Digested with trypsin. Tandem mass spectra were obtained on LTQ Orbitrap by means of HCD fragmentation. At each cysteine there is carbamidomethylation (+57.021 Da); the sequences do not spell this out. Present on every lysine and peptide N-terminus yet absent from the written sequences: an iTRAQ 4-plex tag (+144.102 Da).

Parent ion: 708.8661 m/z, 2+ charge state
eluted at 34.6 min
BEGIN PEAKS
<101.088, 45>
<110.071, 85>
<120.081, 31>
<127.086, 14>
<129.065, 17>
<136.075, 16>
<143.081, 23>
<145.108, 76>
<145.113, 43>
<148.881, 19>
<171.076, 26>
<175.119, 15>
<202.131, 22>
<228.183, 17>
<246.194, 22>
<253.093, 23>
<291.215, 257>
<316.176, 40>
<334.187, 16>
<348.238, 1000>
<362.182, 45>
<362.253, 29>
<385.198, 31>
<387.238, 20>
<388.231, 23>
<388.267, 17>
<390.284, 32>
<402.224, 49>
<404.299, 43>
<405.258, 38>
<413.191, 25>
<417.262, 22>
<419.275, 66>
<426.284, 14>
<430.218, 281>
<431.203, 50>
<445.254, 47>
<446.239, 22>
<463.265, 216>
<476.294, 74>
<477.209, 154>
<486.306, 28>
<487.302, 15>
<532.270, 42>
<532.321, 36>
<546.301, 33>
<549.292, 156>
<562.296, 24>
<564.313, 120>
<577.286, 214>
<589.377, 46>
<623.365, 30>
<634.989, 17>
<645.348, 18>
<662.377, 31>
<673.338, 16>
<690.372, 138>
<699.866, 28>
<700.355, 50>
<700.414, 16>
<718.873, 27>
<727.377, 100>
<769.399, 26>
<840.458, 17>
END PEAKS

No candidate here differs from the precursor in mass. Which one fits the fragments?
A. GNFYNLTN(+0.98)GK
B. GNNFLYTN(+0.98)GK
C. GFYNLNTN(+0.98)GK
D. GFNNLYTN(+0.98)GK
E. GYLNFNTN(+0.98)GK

Choice B, GNNFLYTN(+0.98)GK. Match counts for b and y ions: 6 for A, 11 for B, 5 for C, 9 for D and 5 for E.

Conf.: 0.99
Identified fragments:
immonium F: 120.08
immonium Y: 136.08
b1: 202.13
y1: 291.22
b2: 316.18
y2: 348.24
a3: 402.22
b3-NH3: 413.19
b3: 430.22
y3-H2O: 445.25
y3-NH3: 446.24
y3: 463.27
y4-H2O: 546.30
a4: 549.29
y4: 564.31
b4: 577.29
a5: 662.38
b5: 690.37
prec-H2O²⁺: 699.87
prec-NH3²⁺: 700.36
y5: 727.38
y6: 840.46